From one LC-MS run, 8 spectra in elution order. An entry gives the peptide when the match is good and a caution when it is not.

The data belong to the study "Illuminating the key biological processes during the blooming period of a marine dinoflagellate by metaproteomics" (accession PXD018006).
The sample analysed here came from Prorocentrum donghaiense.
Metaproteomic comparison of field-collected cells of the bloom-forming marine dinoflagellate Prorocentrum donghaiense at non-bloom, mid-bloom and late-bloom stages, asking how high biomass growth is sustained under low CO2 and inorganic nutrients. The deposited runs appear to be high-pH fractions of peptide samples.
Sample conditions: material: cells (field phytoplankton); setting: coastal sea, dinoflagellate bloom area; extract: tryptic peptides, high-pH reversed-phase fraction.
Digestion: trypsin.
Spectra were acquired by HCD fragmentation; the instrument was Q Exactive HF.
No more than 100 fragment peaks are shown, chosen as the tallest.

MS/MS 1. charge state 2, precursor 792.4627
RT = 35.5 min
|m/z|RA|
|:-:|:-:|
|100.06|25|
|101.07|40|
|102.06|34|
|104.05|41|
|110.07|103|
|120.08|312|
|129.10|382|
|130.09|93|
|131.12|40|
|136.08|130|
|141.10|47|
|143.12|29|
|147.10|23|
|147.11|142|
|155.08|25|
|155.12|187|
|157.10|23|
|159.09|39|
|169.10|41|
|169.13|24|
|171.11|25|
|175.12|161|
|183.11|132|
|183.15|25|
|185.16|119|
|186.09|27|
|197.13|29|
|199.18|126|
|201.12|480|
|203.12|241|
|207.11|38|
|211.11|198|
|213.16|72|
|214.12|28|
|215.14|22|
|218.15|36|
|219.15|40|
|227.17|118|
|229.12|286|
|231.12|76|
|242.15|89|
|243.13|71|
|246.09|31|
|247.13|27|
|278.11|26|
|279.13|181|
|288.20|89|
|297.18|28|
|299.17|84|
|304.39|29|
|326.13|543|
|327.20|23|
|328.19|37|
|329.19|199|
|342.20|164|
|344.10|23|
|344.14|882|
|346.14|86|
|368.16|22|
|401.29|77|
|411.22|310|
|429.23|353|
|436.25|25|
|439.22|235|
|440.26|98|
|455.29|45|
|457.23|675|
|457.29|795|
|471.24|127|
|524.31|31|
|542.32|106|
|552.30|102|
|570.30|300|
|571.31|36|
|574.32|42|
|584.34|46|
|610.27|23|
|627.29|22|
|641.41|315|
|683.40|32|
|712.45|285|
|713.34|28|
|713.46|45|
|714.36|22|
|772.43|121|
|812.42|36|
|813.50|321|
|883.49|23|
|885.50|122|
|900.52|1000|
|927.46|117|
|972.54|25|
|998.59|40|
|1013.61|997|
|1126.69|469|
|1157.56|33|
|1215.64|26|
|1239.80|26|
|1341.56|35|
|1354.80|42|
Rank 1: EVDIIISTAAIPGRK as its M+1 isotope - 99%
Share of listed intensity explained: 65% | Cleavages seen: 10 of 14 | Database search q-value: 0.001 | Protein match: proton-translocating NAD(P)(+) transhydrogenase (PCOR1329_LOCUS42004, A0ABN9TVK8)
Matched peaks: 900.52 -> y9 | 1013.61 -> y10 | 344.14 -> b3 | 457.29 -> y4 | 457.23 -> b4 | 326.13 -> b3-H2O | 201.12 -> a2 | 1126.69 -> y11 | 129.10 -> y1-H2O | 429.23 -> a4 | 813.50 -> y8 | 641.41 -> y6 | 229.12 -> b2 | 712.45 -> y7 | 439.22 -> b4-H2O | 211.11 -> b2-H2O | 342.20 -> internal-DII | 147.11 -> y1 | 199.18 -> internal-II-CO | 227.17 -> internal-II | 552.30 -> b5-H2O | 440.26 -> y4-NH3 | 130.09 -> y1-NH3 | 455.29 -> internal-DIII | 1354.80 -> y13 | 328.19 -> internal-VDI | 102.06 -> a1 | 683.40 -> b6 | 155.08 -> internal-PG | 883.49 -> y9-NH3

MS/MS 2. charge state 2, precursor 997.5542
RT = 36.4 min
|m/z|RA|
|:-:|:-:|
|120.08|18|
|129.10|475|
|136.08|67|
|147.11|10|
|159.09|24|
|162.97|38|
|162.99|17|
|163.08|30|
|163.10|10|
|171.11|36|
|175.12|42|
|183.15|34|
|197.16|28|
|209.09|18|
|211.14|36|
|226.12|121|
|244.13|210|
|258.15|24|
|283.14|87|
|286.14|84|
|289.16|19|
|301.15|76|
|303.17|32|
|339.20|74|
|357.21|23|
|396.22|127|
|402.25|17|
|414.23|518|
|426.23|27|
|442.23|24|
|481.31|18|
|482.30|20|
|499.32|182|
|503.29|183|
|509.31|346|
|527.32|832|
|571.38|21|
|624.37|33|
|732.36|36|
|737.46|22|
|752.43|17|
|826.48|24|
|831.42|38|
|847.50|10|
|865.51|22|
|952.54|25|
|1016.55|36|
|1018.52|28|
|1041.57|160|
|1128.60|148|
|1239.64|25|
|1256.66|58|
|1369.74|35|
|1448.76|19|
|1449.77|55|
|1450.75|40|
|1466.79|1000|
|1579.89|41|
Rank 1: LGDKIPLQSPIVNDTLNR as its M+1 isotope - 99%
Share of listed intensity explained: 79% | Cleavages seen: 14 of 17 | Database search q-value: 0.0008 | Protein match: SecA family profile domain-containing protein (PCOR1329_LOCUS61387, A0ABN9VXD9)
Matched peaks: 1466.79 -> y13 | 527.32 -> b5 | 414.23 -> b4 | 509.31 -> b5-H2O | 244.13 -> internal-DK | 503.29 -> y4 | 499.32 -> a5 | 1041.57 -> y9 | 1128.60 -> y10 | 396.22 -> b4-H2O | 286.14 -> b3 | 301.15 -> internal-GDK | 339.20 -> internal-PLQ | 1256.66 -> y11 | 1449.77 -> y13-NH3 | 175.12 -> y1 | 1579.89 -> y14 | 831.42 -> y7 | 171.11 -> b2 | 732.36 -> y6 | 211.14 -> internal-IP | 1369.74 -> y12 | 183.15 -> internal-IP-CO | 624.37 -> b6 | 426.23 -> internal-PLQS | 1239.64 -> y11-NH3 | 952.54 -> b9 | 258.15 -> a3 | 442.23 -> internal-IVND | 357.21 -> internal-DKI | 865.51 -> b8 | 737.46 -> b7 | 289.16 -> y2 | 402.25 -> y3 | 847.50 -> b8-H2O

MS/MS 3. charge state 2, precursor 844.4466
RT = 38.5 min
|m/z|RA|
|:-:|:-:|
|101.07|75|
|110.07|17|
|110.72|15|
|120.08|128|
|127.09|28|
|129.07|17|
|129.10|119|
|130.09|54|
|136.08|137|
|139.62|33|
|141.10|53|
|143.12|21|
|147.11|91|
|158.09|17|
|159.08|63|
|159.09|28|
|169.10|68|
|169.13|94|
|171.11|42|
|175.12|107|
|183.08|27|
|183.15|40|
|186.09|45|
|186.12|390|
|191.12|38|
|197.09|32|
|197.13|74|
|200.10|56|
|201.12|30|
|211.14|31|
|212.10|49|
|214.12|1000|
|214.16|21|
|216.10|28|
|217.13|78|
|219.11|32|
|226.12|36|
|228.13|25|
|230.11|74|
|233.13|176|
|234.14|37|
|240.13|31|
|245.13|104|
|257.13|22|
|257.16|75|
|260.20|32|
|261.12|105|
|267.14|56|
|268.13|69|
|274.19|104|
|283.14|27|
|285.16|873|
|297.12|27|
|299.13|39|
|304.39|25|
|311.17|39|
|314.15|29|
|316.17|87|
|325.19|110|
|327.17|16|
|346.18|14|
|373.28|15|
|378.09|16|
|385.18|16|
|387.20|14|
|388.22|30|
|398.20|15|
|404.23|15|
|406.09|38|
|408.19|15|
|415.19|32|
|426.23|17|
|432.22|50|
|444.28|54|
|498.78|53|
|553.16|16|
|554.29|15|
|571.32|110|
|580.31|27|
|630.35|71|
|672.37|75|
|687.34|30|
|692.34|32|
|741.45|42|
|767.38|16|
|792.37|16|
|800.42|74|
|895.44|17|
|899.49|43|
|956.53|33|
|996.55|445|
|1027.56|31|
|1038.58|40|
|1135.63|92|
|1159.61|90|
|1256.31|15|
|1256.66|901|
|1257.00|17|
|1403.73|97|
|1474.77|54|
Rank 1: [Carbamyl]-AVAFPYPVQTPAEVR - 75%; or other - 25%
Matched peaks: 214.12 -> b2 | 1256.66 -> y11 | 285.16 -> b3 | 996.55 -> y9 | 186.12 -> a2 | 233.13 -> internal-PY-CO | 136.08 -> imm(Y) | 120.08 -> imm(F) | 571.32 -> y5 | 325.19 -> internal-PVQ | 175.12 -> y1 | 261.12 -> internal-PY | 274.19 -> y2 | 245.13 -> internal-FP | 1403.73 -> y12 | 169.13 -> internal-PV-CO | 1159.61 -> y10 | 316.17 -> internal-AFP | 217.13 -> internal-FP-CO | 257.16 -> a3 | 672.37 -> y6 | 101.07 -> imm(Q) | 800.42 -> y7 | 230.11 -> internal-QT | 197.13 -> internal-PV | 169.10 -> internal-PA | 267.14 -> b3-H2O | 1474.77 -> y13 | 141.10 -> internal-PA-CO | 498.78 -> y9 2+ | 432.22 -> b4 | 212.10 -> internal-QT-H2O | 899.49 -> y8 | 171.11 -> internal-VA | 191.12 -> internal-AF-CO | 692.34 -> b6 | 219.11 -> internal-AF | 580.31 -> y10 2+ | 228.13 -> internal-VQ | 143.12 -> internal-VA-CO | 426.23 -> internal-PVQT | 158.09 -> y1-NH3 | 327.17 -> internal-QTP | 554.29 -> y5-NH3 | 408.19 -> internal-FPY | 398.20 -> internal-QTPA

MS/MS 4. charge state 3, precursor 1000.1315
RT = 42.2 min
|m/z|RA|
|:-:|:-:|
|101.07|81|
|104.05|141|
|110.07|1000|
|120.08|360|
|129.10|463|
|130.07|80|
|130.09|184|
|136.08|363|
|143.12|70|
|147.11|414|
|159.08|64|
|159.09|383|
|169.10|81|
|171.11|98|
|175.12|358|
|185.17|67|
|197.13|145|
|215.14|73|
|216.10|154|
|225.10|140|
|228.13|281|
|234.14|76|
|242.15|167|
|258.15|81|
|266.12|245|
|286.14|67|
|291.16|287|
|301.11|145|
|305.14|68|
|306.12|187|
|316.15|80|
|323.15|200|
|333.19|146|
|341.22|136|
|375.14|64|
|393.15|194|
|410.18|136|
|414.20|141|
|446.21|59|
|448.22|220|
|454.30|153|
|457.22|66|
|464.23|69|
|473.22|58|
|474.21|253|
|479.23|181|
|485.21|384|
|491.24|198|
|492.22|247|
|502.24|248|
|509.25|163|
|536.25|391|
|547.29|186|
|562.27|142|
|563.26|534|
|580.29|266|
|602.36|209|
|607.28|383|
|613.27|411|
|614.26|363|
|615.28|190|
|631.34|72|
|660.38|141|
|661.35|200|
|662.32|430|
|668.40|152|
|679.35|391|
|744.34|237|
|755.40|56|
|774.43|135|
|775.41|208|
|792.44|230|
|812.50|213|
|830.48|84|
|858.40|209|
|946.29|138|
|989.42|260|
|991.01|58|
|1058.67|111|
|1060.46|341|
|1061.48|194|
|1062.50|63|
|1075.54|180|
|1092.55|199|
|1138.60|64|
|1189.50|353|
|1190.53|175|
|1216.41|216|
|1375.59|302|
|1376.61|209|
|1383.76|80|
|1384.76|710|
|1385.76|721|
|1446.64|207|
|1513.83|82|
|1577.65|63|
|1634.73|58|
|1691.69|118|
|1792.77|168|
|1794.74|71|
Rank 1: QGHSVAVIGDGAITGGMAWEAMNHAGGMGSK as its M+1 isotope - 99%
Share of listed intensity explained: 58% | Cleavages seen: 23 of 30 | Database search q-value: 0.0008 | Protein match: 1-deoxy-D-xylulose-5-phosphate synthase (PCOR1329_LOCUS225, A0ABN9P6K0)
Matched peaks: 110.07 -> imm(H) | 563.26 -> b6-NH3 | 129.10 -> y1-H2O | 662.32 -> b7-NH3 | 147.11 -> y1 | 679.35 -> b7 | 536.25 -> y6 | 607.28 -> y7 | 159.09 -> imm(W) | 1189.50 -> y12 | 1060.46 -> y11 | 1375.59 -> y13 | 291.16 -> y3 | 580.29 -> b6 | 989.42 -> y10 | 492.22 -> b5-NH3 | 266.12 -> internal-HAG | 744.34 -> y8 | 792.44 -> b8 | 858.40 -> y9 | 775.41 -> b8-NH3 | 1446.64 -> y14 | 323.15 -> b3 | 661.35 -> b7-H2O | 1092.55 -> b12 | 491.24 -> b5-H2O | 1061.48 -> b22-H2O 2+ | 393.15 -> b4-NH3 | 306.12 -> b3-NH3 | 130.09 -> y1-NH3 | 479.23 -> y5 | 1792.77 -> y18 | 242.15 -> internal-GAI | 509.25 -> b5 | 216.10 -> internal-TGG | 197.13 -> internal-IT-H2O | 301.11 -> internal-GDGA | 562.27 -> b6-H2O | 104.05 -> imm(M) | 225.10 -> internal-HS | 410.18 -> b4 | 341.22 -> internal-AVIG | 774.43 -> b8-H2O | 1691.69 -> y17 | 171.11 -> internal-VA | 101.07 -> a1 | 234.14 -> y2 | 215.14 -> internal-IT | 143.12 -> internal-VA-CO | 305.14 -> b3-H2O | 286.14 -> internal-IGD | 159.08 -> internal-TG | 1577.65 -> y15

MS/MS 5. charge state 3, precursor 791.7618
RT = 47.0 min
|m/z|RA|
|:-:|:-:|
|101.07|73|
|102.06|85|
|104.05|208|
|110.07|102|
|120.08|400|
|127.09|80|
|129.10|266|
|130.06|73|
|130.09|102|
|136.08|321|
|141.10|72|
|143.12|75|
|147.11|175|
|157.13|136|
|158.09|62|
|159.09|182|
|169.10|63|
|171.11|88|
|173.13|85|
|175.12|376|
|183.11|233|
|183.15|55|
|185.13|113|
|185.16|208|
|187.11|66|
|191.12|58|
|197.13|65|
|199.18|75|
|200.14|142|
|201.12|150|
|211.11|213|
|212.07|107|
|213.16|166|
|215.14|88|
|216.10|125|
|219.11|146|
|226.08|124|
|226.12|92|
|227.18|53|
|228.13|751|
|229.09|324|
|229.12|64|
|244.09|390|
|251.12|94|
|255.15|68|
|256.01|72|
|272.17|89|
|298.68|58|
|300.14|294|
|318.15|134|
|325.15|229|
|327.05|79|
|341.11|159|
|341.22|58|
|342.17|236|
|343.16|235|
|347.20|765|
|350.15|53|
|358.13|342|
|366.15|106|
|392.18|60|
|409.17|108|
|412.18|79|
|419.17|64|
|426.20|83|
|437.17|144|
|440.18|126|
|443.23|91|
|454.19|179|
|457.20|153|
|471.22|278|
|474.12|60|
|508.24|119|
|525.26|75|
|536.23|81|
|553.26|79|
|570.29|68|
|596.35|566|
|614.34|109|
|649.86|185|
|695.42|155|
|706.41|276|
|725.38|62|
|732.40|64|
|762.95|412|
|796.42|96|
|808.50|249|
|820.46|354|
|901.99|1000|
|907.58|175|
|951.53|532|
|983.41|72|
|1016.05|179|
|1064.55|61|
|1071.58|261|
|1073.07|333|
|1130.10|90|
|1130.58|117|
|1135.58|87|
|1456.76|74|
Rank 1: INNEVYDILARPQTGLLDTAR as its M+1 isotope - 99%
Share of listed intensity explained: 59% | Cleavages seen: 12 of 20 | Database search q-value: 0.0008 | Protein match: Endonuclease/exonuclease/phosphatase domain-containing protein (PCOR1329_LOCUS27251, A0ABN9S7Q5)
Matched peaks: 901.99 -> y16 2+ | 347.20 -> y3 | 228.13 -> b2 | 951.53 -> y17 2+ | 762.95 -> y14 2+ | 244.09 -> internal-NE | 175.12 -> y1 | 820.46 -> y15 2+ | 358.13 -> internal-NNE | 1073.07 -> y19 2+ | 229.09 -> internal-NN | 136.08 -> imm(Y) | 471.22 -> b4 | 706.41 -> y13 2+ | 1071.58 -> y10 | 342.17 -> b3 | 343.16 -> internal-NEV | 325.15 -> b3-NH3 | 211.11 -> b2-NH3 | 649.86 -> y12 2+ | 1016.05 -> y18 2+ | 454.19 -> b4-NH3 | 457.20 -> internal-NNEV | 201.12 -> internal-EV-CO | 200.14 -> a2 | 157.13 -> internal-LA-CO | 216.10 -> internal-NE-CO | 226.08 -> internal-NE-H2O | 185.13 -> internal-LA | 614.34 -> y11 2+ | 226.12 -> internal-PQ | 443.23 -> a4 | 171.11 -> internal-GL | 102.06 -> imm(E) | 553.26 -> b5-NH3 | 143.12 -> internal-GL-CO | 199.18 -> internal-IL-CO | 101.07 -> imm(Q) | 570.29 -> b5 | 229.12 -> internal-EV | 158.09 -> y1-NH3 | 1064.55 -> y19-NH3 2+ | 392.18 -> internal-EVY | 227.18 -> internal-IL

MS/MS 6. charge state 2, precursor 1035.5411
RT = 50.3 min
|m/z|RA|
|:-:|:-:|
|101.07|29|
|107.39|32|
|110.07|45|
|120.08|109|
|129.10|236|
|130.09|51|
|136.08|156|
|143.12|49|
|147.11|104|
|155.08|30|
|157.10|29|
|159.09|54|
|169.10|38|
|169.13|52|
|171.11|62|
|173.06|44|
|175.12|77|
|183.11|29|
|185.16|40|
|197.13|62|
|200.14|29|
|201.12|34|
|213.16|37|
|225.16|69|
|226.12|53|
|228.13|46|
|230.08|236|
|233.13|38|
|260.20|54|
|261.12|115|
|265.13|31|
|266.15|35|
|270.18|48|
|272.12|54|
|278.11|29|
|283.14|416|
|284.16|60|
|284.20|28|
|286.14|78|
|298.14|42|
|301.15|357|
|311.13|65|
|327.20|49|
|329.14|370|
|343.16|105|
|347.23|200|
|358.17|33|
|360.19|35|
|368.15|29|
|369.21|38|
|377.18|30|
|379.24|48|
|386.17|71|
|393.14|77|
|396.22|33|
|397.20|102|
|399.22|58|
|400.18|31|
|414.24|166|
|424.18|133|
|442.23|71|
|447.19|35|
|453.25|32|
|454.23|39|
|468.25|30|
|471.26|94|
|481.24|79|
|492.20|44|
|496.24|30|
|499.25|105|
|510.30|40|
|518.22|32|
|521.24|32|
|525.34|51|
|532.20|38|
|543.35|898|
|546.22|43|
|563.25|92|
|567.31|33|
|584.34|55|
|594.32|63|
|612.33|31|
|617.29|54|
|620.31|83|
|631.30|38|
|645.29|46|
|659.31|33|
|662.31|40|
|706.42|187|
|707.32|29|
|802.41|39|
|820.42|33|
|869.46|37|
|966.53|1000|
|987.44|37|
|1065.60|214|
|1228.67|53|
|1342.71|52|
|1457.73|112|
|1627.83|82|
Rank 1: GDGVIGIDNYVPYYPVSLK as its M+1 isotope - 90%
Share of listed intensity explained: 72% | Cleavages seen: 15 of 18 | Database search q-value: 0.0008 | Protein match: NAD-dependent epimerase/dehydratase domain-containing protein (PCOR1329_LOCUS20846, A0ABN9RHW3)
Matched peaks: 966.53 -> y8 | 543.35 -> y5 | 329.14 -> b4 | 301.15 -> a4 | 230.08 -> b3 | 129.10 -> y1-H2O | 1065.60 -> y9 | 347.23 -> y3 | 706.42 -> y6 | 414.24 -> a5 | 136.08 -> imm(Y) | 261.12 -> internal-PY | 1457.73 -> y12 | 343.16 -> internal-IDN | 499.25 -> b6 | 147.11 -> y1 | 471.26 -> a6 | 620.31 -> internal-PYYPV | 1627.83 -> y14 | 481.24 -> b6-H2O | 286.14 -> internal-GID | 393.14 -> internal-DNY | 442.23 -> b5 | 311.13 -> b4-H2O | 594.32 -> b7-H2O | 197.13 -> internal-VP | 171.11 -> internal-IG | 284.16 -> internal-PVS | 399.22 -> internal-IGID | 260.20 -> y2 | 272.12 -> internal-DGV | 1228.67 -> y10 | 1342.71 -> y11 | 169.13 -> internal-VP-CO | 130.09 -> y1-NH3 | 525.34 -> y5-H2O | 327.20 -> internal-GVIG | 143.12 -> internal-IG-CO | 270.18 -> internal-GVI | 173.06 -> b2 | 185.16 -> internal-VI-CO | 233.13 -> internal-PY-CO | 987.44 -> b10-NH3 | 213.16 -> internal-VI | 360.19 -> internal-YVP | 266.15 -> internal-PVS-H2O | 201.12 -> internal-SL | 521.24 -> internal-PYYP | 400.18 -> internal-GIDN | 377.18 -> internal-NYV | 183.11 -> internal-SL-H2O | 157.10 -> internal-GV | 278.11 -> internal-NY | 284.20 -> internal-IGI

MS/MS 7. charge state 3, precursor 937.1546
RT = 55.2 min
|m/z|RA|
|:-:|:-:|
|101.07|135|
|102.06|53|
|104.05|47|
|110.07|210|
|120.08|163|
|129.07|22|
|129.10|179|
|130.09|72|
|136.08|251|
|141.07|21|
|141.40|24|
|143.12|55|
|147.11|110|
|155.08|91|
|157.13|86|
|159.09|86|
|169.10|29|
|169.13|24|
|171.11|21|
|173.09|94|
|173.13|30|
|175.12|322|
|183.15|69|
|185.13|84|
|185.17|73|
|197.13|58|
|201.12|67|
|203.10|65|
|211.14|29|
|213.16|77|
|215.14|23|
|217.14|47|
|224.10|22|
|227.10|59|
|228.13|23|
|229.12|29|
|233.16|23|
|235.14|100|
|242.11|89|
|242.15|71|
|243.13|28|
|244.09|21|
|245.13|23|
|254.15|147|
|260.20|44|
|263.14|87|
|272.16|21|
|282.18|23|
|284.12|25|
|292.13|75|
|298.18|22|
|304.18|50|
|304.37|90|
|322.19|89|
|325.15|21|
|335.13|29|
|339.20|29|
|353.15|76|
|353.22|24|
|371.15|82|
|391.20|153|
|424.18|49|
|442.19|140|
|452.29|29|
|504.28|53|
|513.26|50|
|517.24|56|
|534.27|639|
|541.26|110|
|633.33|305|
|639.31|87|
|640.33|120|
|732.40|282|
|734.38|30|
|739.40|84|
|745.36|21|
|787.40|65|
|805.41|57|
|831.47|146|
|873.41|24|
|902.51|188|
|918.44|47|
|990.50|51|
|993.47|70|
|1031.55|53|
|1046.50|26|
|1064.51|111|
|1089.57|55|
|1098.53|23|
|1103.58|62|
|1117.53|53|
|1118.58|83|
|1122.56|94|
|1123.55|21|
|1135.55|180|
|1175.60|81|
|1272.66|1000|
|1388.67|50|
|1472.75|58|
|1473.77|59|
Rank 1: VYQLETAMGAAIASLP[Oxidation]GSEAVVVPFDR as its M+2 isotope - 99%
Share of listed intensity explained: 51% | Cleavages seen: 16 of 26 | Protein match: UTP--glucose-1-phosphate uridylyltransferase (PCOR1329_LOCUS18765, A0ABN9RD88)
Matched peaks: 534.27 -> y4 | 175.12 -> y1 | 732.40 -> y6 | 136.08 -> imm(Y) | 902.51 -> y8 | 1135.55 -> b11 | 120.08 -> imm(F) | 391.20 -> b3 | 254.15 -> internal-IAS-H2O | 831.47 -> y7 | 101.07 -> imm(Q) | 1064.51 -> b10 | 235.14 -> a2 | 173.09 -> internal-TA | 155.08 -> internal-TA-H2O | 263.14 -> b2 | 157.13 -> internal-AI-CO | 185.13 -> internal-AI | 1118.58 -> y10 | 1175.60 -> y11 | 292.13 -> internal-YQ | 242.15 -> internal-QL | 993.47 -> b9 | 201.12 -> internal-SL | 787.40 -> b7-H2O | 197.13 -> internal-VP | 805.41 -> b7 | 517.24 -> y4-NH3 | 143.12 -> internal-AV-CO | 1031.55 -> y9 | 504.28 -> b4 | 1117.53 -> b11-H2O | 102.06 -> imm(E) | 1388.67 -> b14-H2O | 104.05 -> imm(M) | 918.44 -> b8-H2O | 734.38 -> b6 | 173.13 -> internal-SL-CO | 243.13 -> internal-LE | 1046.50 -> b10-H2O | 169.13 -> internal-VP-CO | 245.13 -> b2-H2O | 215.14 -> internal-LE-CO | 129.07 -> internal-GA | 171.11 -> internal-AV | 272.16 -> internal-IAS

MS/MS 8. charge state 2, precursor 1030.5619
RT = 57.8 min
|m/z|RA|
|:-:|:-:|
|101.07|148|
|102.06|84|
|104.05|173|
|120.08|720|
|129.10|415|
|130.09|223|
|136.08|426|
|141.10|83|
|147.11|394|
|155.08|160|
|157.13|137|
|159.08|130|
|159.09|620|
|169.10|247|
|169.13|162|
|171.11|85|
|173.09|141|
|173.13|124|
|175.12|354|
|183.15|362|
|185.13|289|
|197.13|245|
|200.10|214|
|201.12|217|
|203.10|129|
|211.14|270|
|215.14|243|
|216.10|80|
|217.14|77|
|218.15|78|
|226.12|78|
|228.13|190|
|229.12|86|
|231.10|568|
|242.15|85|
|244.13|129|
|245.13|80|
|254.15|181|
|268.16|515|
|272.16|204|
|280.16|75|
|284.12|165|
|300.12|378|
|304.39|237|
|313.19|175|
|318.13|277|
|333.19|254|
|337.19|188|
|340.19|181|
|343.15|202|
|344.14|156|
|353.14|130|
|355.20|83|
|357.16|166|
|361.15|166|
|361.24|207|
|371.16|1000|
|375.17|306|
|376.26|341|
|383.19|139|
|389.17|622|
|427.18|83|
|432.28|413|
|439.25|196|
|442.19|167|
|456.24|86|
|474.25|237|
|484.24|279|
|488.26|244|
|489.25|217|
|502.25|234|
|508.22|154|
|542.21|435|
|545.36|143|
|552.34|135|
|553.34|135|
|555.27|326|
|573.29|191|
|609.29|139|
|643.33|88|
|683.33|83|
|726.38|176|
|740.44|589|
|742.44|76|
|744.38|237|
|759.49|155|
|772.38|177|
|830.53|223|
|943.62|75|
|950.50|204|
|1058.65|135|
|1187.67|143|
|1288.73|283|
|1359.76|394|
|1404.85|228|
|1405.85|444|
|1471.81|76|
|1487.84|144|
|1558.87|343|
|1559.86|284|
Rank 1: TDNGIAQATEDIATLIATIK as its M+1 isotope - 75%; or TDN[Deamidated]GIAQATEDIATLIATIK - 15%
A deamidated peptide is hard to tell from a heavier isotope of the unmodified one.
Protein match: Uncharacterized protein (PCOR1329_LOCUS63165, A0ABN9W5L5)
Matched peaks for the leading candidate: 129.10 -> y1-H2O | 432.28 -> y4 | 1359.76 -> y13 | 147.11 -> y1 | 1558.87 -> y15 | 1288.73 -> y12 | 830.53 -> y8 | 130.09 -> y1-NH3 | 361.24 -> y3 | 759.49 -> y7 | 101.07 -> imm(Q) | 1487.84 -> y14 | 1187.67 -> y11 | 545.36 -> y5 | 1058.65 -> y10 | 102.06 -> imm(E) | 943.62 -> y9